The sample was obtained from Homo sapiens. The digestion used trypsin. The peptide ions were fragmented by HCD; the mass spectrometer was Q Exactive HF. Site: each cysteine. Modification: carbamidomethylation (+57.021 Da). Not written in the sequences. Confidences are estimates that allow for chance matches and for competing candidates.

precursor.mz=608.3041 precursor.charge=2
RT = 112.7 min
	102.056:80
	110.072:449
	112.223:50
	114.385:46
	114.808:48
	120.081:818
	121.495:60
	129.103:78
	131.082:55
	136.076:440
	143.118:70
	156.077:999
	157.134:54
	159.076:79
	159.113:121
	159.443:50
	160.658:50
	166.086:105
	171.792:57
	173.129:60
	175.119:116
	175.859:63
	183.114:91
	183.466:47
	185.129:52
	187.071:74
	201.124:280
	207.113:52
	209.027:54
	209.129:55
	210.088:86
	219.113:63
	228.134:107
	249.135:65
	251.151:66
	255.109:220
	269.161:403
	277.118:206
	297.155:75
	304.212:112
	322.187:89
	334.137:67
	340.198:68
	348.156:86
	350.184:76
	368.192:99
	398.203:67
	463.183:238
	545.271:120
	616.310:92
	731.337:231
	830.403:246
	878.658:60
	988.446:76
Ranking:
* GGLSAVDAFEIH (99%)
Modified residues: none
Matched intensity: 67%
Organism: Homo sapiens
Measured neutral mass: 1214.594 Da
Peptide ends: one end was not made by the enzyme
What each peak is: 156.077 = y1, 269.161 = y2, 398.203 = y3, 545.271 = y4, 616.310 = y5, 731.337 = y6, 830.403 = y7, 228.134 = b3, 251.151 = y2-H2O, 297.155 = b4-H2O, 368.192 = b5-H2O, 131.082 = internal SA-CO, 159.076 = internal SA, 173.129 = internal LS-CO, 183.114 = internal LS-H2O, 187.071 = internal DA, 201.124 = internal LS, 219.113 = internal AF, 277.118 = internal FE, 334.137 = internal DAF, 348.156 = internal AFE, 463.183 = internal DAFE, 102.056 = E immonium, 110.072 = H immonium, 120.081 = F immonium